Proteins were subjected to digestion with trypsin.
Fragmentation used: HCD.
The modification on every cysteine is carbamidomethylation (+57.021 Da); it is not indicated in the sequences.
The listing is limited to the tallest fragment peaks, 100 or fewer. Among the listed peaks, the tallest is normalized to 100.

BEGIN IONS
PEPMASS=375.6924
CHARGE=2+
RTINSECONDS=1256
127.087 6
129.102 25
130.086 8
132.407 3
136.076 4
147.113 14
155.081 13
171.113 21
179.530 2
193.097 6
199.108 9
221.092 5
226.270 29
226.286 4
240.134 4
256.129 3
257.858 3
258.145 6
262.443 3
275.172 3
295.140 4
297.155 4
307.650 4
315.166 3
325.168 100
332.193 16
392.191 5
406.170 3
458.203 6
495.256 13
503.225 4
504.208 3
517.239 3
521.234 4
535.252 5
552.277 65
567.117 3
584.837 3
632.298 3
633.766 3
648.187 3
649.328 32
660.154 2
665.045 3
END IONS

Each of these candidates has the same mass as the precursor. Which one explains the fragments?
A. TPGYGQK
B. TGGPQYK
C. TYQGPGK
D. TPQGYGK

Selected: A, TPGYGQK. Matched b and y ions by option: 9 for A, 3 for B, 3 for C and 5 for D.

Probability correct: 0.99
What each peak is:
  147.113 y1
  275.172 y2
  332.193 y3
  495.256 y4
  552.277 y5
  649.328 y6
  325.168 y6^2
  199.108 b2
  256.129 b3
  129.102 y1-H2O
  130.086 y1-NH3
  258.145 y2-NH3
  315.166 y3-NH3
  535.252 y5-NH3
  632.298 y6-NH3
  458.203 b5-H2O
  171.113 a2
  127.087 internal PG-CO
  155.081 internal PG
  193.097 internal GY-CO
  221.092 internal GY
  406.170 internal GYGQ
  503.225 internal PGYGQ
  136.076 immonium Y